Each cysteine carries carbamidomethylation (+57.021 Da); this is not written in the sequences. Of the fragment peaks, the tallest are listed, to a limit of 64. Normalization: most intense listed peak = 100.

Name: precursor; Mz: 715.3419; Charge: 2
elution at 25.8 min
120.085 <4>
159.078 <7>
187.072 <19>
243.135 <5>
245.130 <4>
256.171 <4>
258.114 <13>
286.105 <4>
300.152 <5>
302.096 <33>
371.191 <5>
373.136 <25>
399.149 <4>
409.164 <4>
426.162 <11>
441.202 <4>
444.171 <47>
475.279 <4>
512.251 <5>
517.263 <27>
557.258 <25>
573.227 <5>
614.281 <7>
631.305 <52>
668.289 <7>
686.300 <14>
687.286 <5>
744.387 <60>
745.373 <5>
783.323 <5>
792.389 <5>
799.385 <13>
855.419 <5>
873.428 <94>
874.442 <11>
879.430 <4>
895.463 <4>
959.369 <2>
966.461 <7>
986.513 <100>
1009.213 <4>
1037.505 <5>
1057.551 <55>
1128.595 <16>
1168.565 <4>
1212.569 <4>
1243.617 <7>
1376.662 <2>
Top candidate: DADAALEINPDSAK, 99%
Modifications: none
Formula: C59H96N16O25
Theoretical neutral mass: 1428.6733 Da
Precursor error: -2.8 ppm
Bond coverage: 8 of 13
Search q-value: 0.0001
Protein match: FAM10 family protein (CEY00_Acc19920, A0A2R6Q847)
Position in protein: 183-196
Organism: Actinidia chinensis
Neutral mass: 1428.669 Da
Fragment ions: [(517.26, "y5"), (631.31, "y6"), (744.39, "y7"), (873.43, "y8"), (986.51, "y9"), (1057.55, "y10"), (1128.60, "y11"), (1243.62, "y12"), (187.07, "b2"), (302.10, "b3"), (373.14, "b4"), (444.17, "b5"), (557.26, "b6"), (686.30, "b7"), (799.39, "b8"), (614.28, "y6-NH3"), (855.42, "y8-H2O"), (426.16, "b5-H2O"), (668.29, "b7-H2O"), (159.08, "a2"), (243.14, "internal LE"), (371.19, "internal DAAL")]

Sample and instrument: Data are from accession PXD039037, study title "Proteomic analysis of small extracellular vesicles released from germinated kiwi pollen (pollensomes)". Taxon: Actinidia chinensis. The protease here was trypsin. Analysis was carried out on TripleTOF 6600.